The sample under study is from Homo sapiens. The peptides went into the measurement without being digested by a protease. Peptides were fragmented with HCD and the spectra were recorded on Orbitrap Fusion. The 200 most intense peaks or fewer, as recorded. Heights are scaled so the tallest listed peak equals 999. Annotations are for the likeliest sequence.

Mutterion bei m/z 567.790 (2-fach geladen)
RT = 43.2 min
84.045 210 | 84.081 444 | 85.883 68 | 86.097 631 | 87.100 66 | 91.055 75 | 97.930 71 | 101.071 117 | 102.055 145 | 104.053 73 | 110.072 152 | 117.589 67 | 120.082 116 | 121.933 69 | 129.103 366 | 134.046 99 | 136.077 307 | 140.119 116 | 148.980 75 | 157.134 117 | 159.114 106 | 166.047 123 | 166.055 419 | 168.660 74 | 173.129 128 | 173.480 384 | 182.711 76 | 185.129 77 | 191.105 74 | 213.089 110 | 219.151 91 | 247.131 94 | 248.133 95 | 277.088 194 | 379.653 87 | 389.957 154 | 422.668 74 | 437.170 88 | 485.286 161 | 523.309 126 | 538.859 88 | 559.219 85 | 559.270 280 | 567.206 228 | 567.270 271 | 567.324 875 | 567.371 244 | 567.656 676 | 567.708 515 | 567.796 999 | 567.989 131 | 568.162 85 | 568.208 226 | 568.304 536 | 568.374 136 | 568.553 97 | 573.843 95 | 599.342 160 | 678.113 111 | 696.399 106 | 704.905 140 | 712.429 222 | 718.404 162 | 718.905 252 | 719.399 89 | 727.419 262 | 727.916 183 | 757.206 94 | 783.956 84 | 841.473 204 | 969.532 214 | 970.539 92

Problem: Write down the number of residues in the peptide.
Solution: The peptide is 9 residues long.

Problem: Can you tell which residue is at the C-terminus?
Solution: Residue: methionine (M).

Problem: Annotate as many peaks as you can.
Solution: y1 +M(+15.99) (166.055) | b5 (599.342) | b6 +I (712.429) | b7 +E (841.473) | b8 +Q (969.532) | y2-NH3 (277.088) | p²⁺ (567.796) | immonium E-H2O (84.045) | immonium K-NH3 (84.081) | immonium L/I (86.097) | immonium Q (101.071) | immonium E (102.055) | immonium M (104.053) | immonium L/I M+1 (87.100) | b8 M+1 (970.539)

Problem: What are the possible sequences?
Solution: KLVEEIEQM(+15.99)
ID confidence: very strong, 99%

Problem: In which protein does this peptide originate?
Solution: Apoptosis-stimulating of p53 protein 2 (TP53BP2, Q13625), residues 209 to 217.

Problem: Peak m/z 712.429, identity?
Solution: The peak at m/z 712.429 is the ion b6, which here means the first 6 residues (KLVEEI), charge 1+.

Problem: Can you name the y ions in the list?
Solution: y1.